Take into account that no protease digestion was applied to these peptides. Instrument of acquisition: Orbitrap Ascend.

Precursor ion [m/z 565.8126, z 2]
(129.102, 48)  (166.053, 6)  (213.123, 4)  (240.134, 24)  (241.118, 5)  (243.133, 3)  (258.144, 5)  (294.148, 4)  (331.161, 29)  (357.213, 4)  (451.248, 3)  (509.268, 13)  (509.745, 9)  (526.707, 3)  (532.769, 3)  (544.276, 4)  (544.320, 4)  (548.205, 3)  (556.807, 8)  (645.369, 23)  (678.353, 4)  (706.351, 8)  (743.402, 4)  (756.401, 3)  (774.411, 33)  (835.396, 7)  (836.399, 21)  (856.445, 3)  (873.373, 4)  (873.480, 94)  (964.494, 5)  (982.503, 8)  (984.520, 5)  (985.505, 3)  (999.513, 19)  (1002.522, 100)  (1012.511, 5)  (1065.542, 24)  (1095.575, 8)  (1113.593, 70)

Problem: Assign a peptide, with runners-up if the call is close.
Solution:
  KEVETRQQL	99%

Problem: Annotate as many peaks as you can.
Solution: 240.134: b2-H2O, 241.118: b2-NH3, 243.133: y2-NH3, 258.144: b2, 357.213: b3, 544.320: y4, 556.807: parent-H2O++, 645.369: y5, 743.402: b6, 756.401: y6-H2O, 774.411: y6, 856.445: y7-NH3, 873.480: y7, 982.503: b8-NH3, 984.520: y8-H2O, 999.513: b8, 1002.522: y8

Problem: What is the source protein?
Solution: Spindle and centriole-associated protein 1 (SPICE1, Q8N0Z3), residues 392 to 400.